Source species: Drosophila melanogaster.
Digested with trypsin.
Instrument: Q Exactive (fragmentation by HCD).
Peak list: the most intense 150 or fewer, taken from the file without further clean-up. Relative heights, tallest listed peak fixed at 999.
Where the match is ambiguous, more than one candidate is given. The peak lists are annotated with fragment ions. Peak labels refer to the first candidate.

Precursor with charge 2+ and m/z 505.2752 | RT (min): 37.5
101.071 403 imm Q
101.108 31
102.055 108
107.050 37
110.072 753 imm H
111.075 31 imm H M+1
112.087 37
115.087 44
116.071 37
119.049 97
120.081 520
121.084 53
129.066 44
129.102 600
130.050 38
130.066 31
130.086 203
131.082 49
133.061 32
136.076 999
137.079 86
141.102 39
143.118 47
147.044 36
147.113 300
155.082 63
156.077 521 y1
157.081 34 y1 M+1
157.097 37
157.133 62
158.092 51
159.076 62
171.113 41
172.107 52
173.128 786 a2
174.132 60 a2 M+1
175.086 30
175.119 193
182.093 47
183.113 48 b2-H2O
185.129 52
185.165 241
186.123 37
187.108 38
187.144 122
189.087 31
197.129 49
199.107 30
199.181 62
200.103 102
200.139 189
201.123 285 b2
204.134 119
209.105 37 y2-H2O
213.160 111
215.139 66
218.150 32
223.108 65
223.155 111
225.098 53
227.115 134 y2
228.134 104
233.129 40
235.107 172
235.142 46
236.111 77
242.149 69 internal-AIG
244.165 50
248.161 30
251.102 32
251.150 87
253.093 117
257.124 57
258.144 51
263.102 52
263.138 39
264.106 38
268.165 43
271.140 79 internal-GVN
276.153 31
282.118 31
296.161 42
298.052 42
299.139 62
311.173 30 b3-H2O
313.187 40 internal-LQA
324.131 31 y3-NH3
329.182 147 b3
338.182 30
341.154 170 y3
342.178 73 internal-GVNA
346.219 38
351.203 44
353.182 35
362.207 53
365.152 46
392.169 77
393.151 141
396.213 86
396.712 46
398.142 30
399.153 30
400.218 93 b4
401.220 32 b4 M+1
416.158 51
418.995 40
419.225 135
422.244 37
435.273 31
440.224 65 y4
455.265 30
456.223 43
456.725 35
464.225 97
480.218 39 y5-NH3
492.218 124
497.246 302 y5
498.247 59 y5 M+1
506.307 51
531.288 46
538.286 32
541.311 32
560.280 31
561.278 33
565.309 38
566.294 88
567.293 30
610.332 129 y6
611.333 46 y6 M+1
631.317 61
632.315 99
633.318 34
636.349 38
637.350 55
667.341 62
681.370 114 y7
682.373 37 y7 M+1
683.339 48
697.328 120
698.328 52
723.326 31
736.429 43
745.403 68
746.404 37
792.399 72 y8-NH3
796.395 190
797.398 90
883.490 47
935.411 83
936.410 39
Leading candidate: SLQAIGVNAH (very strong)
Modified residues: none | Molecular formula: C43H72N14O14 | Calculated monoisotopic mass: 1008.5352 Da | Precursor mass error: +0.6 ppm | Intensity explained: 33% | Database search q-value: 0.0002 | Neutral mass: 1008.536 Da | Cleavage: one end was not made by the enzyme | Order not fixed by the main ion series: S1-L2